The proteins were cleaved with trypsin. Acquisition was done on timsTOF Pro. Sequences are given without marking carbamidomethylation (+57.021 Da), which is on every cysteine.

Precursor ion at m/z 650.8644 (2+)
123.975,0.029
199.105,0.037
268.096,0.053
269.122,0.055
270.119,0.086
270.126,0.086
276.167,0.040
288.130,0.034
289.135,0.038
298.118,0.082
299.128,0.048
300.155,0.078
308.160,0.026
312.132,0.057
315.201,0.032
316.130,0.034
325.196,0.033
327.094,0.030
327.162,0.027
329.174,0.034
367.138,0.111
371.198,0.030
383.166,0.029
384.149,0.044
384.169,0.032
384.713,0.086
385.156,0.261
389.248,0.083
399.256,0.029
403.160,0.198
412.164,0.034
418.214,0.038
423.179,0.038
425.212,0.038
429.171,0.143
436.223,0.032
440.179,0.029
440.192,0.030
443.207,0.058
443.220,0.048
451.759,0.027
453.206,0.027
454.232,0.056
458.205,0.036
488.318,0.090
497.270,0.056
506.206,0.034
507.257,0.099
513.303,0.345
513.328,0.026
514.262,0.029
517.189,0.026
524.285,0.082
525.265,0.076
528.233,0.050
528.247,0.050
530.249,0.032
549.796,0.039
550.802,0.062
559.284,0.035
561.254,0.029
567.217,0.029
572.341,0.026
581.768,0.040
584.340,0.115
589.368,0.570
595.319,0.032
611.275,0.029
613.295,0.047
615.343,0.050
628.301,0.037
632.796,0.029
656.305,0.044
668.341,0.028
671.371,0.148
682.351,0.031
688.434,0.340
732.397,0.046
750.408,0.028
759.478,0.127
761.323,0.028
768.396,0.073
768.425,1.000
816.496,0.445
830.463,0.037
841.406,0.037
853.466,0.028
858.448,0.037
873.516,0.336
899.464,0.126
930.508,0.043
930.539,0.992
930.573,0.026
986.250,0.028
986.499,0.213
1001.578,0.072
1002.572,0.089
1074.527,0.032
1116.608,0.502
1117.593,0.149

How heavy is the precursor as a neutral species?
1299.714 Da; that is (m/z − 1.00728) times 2.

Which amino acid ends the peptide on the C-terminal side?
Arginine (R).

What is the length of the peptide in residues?
A total of 14 residues.

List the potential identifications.
* AIN(+0.98)AGGGAVTVLTR, very strong

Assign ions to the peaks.
y2 276.167, b3 300.155, b4 371.198, y3 389.248, y4 488.318, y12-18^2+ 549.796, y5-17 572.341, y5 589.368, b8 613.295, y13^2+ 615.343, y6 688.434, y7 759.478, y8 816.496, y9 873.516, y10 930.539, y11 1001.578, y12 1116.608

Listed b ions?
b3, b4 and b8.

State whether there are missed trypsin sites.
There are none.

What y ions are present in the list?
y2, y3, y4, y5, y6, y7, y8, y9, y10, y11, y12 and y13.

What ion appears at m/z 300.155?
mz=300.155; ion=b3; description=the first 3 residues (AIN), charge 1+